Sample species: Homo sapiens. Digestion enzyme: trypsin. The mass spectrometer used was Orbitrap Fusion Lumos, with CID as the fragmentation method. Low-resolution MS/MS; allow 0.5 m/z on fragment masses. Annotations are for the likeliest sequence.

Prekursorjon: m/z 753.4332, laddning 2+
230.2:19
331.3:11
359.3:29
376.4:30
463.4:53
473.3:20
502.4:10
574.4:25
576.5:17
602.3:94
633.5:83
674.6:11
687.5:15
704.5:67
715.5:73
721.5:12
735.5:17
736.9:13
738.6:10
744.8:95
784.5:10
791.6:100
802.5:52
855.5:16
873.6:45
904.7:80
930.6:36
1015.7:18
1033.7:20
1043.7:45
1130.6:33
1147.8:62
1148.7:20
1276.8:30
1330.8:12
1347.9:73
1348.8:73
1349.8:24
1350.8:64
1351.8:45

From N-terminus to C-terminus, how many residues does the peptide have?
10 residues in total.

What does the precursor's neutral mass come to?
1504.852 Da, obtained as 2 × (m/z − 1.00728).

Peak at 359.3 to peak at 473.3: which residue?
The distance between the peaks is 114.0, which fits the residue mass of asparagine (N), 114.0.

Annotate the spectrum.
376.4 = y(1); 463.4 = y(2); 576.5 = y(3); 633.5 = y(4); 704.5 = y(5); 791.6 = y(6); 904.7 = y(7); 1033.7 = y(8); 1147.8 = y(9); 359.3 = b(1); 473.3 = b(2); 602.3 = b(3); 715.5 = b(4); 802.5 = b(5); 873.6 = b(6); 930.6 = b(7); 1043.7 = b(8); 1130.6 = b(9); 784.5 = b(5)-H2O; 855.5 = b(6)-H2O; 331.3 = a(1); 574.4 = a(3); 687.5 = a(4) or y(5)-NH3; 1015.7 = y(8)-H2O or a(8); 744.8 = precursor-H2O 2+; 1148.7 = y(9) 13C

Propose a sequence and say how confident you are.
#1 (+229.16)-ENELSAGLSK(+229.16) 99%

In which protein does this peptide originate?
Geminin (GMNN, O75496), residues 41 to 50.

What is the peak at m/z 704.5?
You are looking at y(5) at m/z 704.5, which corresponds to the last 5 residues (AGLSK), charge 1+.